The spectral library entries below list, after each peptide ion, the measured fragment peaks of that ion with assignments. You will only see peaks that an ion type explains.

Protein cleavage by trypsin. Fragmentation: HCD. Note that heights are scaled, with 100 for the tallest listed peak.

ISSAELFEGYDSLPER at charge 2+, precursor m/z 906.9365
102.055 21 immonium E
120.081 100 immonium F
136.076 25 immonium Y
173.128 46 a2
175.119 27 y1
183.113 14 b2-H2O
201.123 51 b2
270.144 15 b3-H2O
401.213 46 y3
470.224 15 b5-H2O
488.237 20 b5
601.323 17 b6
748.374 47 b7
879.413 27 y7
936.448 66 y8
1065.479 50 y9
1212.551 83 b11
1325.618 38 y11
Reliability: confident

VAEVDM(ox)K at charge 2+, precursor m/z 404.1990
129.102 55 y1-H2O
130.087 24 y1-NH3
143.118 100 a2
147.113 37 y1
171.112 68 b2
230.151 22 y2-CH4SO
294.149 61 y2
409.177 18 y3
508.238 19 y4
573.287 45 y5-CH4SO
637.289 44 y5
644.323 59 y6-CH4SO
708.323 56 y6
Reliability: confident

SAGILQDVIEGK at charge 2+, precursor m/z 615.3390
101.071 10 immonium Q
102.056 13 immonium E
129.103 34 y1-H2O
130.086 17 y1-NH3
131.082 44 a2
147.113 24 y1
159.076 27 b2
186.125 8 y2-H2O
204.135 26 y2
216.097 80 b3
242.150 29 internal AGI
301.186 48 a4
311.173 8 b4-H2O
329.182 25 b4
333.177 27 y3
343.162 13 internal QDV
357.179 12 internal LQD
446.261 30 y4
456.244 10 internal LQDV
545.332 14 y5
660.356 40 y6
770.399 12 y7-H2O
771.389 12 y7-NH3
788.414 52 y7
901.496 100 y8
1071.595 30 y10
Reliability: confident